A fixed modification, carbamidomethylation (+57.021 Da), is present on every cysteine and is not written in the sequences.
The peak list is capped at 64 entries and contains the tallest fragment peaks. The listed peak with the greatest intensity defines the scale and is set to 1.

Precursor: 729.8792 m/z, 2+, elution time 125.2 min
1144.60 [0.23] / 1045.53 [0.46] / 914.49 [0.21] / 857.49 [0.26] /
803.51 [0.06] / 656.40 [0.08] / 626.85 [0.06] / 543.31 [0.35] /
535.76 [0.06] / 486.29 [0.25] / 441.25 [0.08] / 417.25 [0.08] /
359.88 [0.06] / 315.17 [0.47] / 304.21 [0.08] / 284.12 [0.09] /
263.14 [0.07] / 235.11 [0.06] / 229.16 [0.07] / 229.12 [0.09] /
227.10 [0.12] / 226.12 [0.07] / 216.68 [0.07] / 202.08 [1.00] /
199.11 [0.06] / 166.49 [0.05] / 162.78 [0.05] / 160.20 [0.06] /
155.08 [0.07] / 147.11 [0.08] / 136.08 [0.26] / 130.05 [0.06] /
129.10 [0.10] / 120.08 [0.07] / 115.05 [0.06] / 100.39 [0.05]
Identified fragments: 129.10 y1-H2O, 147.11 y1, 155.08 int(GP), 199.11 int(PE-CO), 202.08 b2, 227.10 int(PE), 284.12 int(GPE), 315.17 b3, 486.29 y4, 543.31 y5, 656.40 y6, 914.49 y8, 1045.53 y9, 1144.60 y10
Proposed peptides:
* SNLVMEELGPELK | 0.99
Modifications: none
Formula: C63H107N15O22S
Monoisotopic mass: 1457.7436 Da
Precursor mass error: +0.2 ppm
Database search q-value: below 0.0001
From protein: Protein Niban 2 (NIBAN2, Q96TA1)
Position in protein: 238-250
Cleavage: one end was not made by the enzyme

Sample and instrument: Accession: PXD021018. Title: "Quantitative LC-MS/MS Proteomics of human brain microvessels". The biological source of the sample is Homo sapiens. The sample: material: brain microvessels; extract: tryptic peptides (FASP). Protease used: trypsin. Acquired on Q Exactive HF with HCD.